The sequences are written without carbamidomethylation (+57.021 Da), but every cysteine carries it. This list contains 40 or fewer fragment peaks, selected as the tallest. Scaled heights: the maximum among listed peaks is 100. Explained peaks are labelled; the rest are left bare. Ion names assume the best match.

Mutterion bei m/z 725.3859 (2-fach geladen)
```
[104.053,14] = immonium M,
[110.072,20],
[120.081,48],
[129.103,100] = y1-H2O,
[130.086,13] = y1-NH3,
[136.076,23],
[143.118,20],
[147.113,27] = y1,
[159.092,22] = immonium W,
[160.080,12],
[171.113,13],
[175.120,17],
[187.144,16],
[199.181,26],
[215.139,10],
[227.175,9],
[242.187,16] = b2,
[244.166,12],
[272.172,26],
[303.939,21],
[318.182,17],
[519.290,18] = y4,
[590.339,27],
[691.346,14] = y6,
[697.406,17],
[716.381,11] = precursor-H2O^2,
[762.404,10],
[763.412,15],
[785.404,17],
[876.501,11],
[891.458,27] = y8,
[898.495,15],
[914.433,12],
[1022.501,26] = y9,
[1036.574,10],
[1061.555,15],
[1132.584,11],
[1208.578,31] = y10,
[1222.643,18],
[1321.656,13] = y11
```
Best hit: KLWMSLGDSWVK, 0.99
Chemical formula: C68H104N16O17S; From protein: Epidermal growth factor receptor kinase substrate 8 (Eps8, Q08509); Protein positions: 404-415; Precursor neutral mass: 1448.757 Da; Stretches of unproven order: S5-L6, G7-D8, S9-V11

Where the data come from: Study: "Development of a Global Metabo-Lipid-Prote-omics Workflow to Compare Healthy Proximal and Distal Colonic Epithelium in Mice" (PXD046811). Sample species: Mus musculus. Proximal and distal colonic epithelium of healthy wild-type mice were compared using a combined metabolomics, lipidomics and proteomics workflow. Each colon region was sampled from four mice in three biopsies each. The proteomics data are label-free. Recorded for this sample: genotype: wild type; health: healthy. Digestion protease: trypsin. Instrument: Q Exactive HF-X, HCD.